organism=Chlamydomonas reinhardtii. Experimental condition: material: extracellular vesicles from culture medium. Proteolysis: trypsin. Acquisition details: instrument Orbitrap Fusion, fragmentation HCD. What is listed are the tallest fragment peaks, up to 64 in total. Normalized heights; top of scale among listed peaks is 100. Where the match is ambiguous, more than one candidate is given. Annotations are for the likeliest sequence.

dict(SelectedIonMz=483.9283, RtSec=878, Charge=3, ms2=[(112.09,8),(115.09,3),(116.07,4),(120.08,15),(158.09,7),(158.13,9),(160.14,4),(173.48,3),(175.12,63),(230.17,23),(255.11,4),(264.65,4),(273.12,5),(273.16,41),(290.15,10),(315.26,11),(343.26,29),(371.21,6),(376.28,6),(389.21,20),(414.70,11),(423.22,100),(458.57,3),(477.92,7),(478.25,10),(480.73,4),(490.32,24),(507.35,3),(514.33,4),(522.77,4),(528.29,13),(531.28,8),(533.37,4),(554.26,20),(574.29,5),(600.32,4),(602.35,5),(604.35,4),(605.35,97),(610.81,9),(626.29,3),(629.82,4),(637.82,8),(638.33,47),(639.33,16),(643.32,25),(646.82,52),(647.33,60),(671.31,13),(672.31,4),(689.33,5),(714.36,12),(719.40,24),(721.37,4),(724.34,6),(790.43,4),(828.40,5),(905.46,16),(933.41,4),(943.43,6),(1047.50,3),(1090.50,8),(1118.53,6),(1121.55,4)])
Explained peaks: y1 (175.12), y2 (290.15), y3 (389.21), y4 2+ (273.16), y7 2+ (423.22), y8 2+ (480.73), y9 2+ (554.26), b1 (343.26), b2 (490.32), b3 (605.35), b4 (719.40), b5 (790.43), b6 (905.46), b7 2+ (531.28), b9 2+ (638.33), y1-NH3 (158.09), y2-NH3 (273.12), y3-H2O (371.21), y4-NH3 (528.29), y4-NH3 2+ (264.65), y5-NH3 (643.32), y6-NH3 (714.36), y7-NH3 (828.40), y7-NH3 2+ (414.70), y8-NH3 (943.43), y9-NH3 (1090.50), b7-NH3 2+ (522.77), b9-NH3 2+ (629.82), a1 (315.26), p-H2O 3+ (477.92), p-NH3 3+ (478.25), Imm-R-NH3 (112.09), Imm-F (120.08), cleaved tag (230.17)
Match: (+229.16)-IFDNADRVDR
P(correct): 99%
Alternative assignments: none
Precursor mass error: +3.9 ppm
Bonds covered: 9 of 9
Protein's organism: Chlamydomonas reinhardtii
Precursor neutral mass: 1448.763 Da
Order not fixed by the main ion series: none